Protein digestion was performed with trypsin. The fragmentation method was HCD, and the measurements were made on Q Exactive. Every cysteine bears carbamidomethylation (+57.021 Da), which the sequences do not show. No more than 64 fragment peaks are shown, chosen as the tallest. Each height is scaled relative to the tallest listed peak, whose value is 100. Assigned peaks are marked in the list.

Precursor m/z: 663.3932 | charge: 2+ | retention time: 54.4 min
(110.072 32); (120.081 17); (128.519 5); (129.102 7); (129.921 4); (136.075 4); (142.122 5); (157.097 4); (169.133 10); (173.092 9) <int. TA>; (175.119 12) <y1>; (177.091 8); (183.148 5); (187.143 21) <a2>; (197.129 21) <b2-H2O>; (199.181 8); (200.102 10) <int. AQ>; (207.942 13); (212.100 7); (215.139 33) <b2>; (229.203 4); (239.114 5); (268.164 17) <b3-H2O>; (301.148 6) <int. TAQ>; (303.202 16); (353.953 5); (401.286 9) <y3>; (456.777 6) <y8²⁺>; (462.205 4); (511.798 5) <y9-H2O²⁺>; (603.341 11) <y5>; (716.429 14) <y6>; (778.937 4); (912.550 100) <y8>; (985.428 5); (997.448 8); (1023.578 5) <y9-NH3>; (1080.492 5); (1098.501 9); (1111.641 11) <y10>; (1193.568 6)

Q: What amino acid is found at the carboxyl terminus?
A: Arginine, i.e. R.

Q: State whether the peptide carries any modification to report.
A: No modifications to list.

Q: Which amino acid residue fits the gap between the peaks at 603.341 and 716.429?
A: The distance between the peaks is 113.088, which fits the residue mass of leucine or isoleucine (L/I), 113.084.

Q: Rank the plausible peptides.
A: ITAQPVLSDLLR
Estimated probability: 99%

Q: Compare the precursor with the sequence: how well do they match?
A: We calculate m/z 663.3930, so the error is +0.3 ppm.

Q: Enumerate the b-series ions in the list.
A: b2.